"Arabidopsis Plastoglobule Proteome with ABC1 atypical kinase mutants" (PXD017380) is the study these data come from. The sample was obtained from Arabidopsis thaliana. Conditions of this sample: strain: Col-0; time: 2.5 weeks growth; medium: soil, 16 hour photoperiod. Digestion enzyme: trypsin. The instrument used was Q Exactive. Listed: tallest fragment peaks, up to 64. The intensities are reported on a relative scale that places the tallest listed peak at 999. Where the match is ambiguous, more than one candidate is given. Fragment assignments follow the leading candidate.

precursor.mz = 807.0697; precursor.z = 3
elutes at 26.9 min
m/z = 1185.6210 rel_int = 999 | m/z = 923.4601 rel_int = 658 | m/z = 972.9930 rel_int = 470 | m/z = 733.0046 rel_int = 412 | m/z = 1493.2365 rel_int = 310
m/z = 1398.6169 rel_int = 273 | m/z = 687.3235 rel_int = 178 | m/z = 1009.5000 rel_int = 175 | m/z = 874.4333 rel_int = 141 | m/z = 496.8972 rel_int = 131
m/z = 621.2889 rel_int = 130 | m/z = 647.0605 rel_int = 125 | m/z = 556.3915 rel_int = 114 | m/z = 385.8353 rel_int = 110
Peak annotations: 874.4333 [y8]; 1185.6210 [y11]; 923.4601 [y18(2+)]; 972.9930 [y19(2+)]
Candidates:
#1 TTNSAVAAM(+15.99)EGGKPTIVTNAEGQR, probability 0.60
#2 none of these, probability 0.40
Neutral mass: 2418.187 Da